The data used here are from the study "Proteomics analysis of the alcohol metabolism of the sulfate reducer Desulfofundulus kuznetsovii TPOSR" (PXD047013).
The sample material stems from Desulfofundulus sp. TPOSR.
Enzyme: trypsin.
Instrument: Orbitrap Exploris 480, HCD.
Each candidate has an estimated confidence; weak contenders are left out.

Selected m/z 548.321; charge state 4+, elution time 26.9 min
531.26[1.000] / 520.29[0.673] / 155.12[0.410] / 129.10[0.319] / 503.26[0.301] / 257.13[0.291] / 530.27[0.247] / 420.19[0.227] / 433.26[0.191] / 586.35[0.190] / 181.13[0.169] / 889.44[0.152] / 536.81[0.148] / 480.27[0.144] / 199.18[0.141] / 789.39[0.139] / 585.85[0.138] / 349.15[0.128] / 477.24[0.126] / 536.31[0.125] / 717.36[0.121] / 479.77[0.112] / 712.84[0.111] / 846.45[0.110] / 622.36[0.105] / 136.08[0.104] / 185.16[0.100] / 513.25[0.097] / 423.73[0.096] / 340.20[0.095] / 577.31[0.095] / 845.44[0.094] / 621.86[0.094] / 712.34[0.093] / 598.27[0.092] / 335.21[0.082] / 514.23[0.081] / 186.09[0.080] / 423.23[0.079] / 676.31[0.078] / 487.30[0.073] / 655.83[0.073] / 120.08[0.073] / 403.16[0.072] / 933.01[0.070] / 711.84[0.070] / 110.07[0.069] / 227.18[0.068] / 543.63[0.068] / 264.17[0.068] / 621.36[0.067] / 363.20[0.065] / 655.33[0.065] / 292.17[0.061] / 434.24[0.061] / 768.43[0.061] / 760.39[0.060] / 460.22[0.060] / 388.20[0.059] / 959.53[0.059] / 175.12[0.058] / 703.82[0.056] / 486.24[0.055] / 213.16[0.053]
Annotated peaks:
immonium H	110.07
y1-H2O	129.10
a2	199.18
b2	227.18
y14 2+	768.43
y17 2+	933.01
Rank 1: ILVDTLTAEKITILHAHSSK - low
Neutral mass: 2189.255 Da
Apparently also in the isolation window: RPDGSYIKFDENAAVIIKDDKSPR, charge 5, m/z 547.69; its peaks: y1 175.12, y4 487.30, b6 676.31, b7 789.39, y7 845.44